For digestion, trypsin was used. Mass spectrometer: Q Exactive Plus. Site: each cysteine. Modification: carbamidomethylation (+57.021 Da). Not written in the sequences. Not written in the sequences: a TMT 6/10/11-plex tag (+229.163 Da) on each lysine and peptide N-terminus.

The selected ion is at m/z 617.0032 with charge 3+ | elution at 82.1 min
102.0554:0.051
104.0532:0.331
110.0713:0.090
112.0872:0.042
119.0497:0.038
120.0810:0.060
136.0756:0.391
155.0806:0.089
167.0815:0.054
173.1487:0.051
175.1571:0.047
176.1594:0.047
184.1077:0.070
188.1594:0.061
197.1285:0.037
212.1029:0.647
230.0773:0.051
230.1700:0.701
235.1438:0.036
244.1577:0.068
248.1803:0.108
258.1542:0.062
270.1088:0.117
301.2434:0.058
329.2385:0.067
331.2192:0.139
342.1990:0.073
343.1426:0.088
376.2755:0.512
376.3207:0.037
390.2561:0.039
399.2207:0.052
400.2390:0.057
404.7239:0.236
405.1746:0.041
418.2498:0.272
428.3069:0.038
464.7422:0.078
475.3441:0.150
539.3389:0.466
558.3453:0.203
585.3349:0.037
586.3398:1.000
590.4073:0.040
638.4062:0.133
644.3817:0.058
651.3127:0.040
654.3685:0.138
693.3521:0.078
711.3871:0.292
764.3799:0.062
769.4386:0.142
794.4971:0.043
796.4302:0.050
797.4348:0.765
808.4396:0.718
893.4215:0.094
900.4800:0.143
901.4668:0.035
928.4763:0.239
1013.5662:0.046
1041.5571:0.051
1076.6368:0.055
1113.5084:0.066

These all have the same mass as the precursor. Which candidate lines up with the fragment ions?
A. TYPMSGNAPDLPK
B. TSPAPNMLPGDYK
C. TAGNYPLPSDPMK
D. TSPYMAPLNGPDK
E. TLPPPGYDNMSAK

Answer: B
Matched b and y fragment ions: 2 for A, 12 for B, 2 for C, 3 for D and 3 for E.

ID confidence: 0.99
Interpreted peaks: {"586.3398": "b4", "797.4348": "b6", "808.4396": "y5", "230.1700": "whole tag", "212.1029": "int PN", "376.2755": "y1", "539.3389": "y2", "136.0756": "immonium Y", "104.0532": "immonium M", "711.3871": "y4", "418.2498": "b2", "928.4763": "b7", "404.7239": "y5²⁺", "558.3453": "a4", "900.4800": "a7", "769.4386": "a6", "331.2192": "b1", "654.3685": "y3", "270.1088": "int PGD", "155.0806": "int PG", "343.1426": "int PNM", "184.1077": "int PN-CO", "400.2390": "b2-H2O", "1041.5571": "b8", "1013.5662": "a8", "390.2561": "a2"}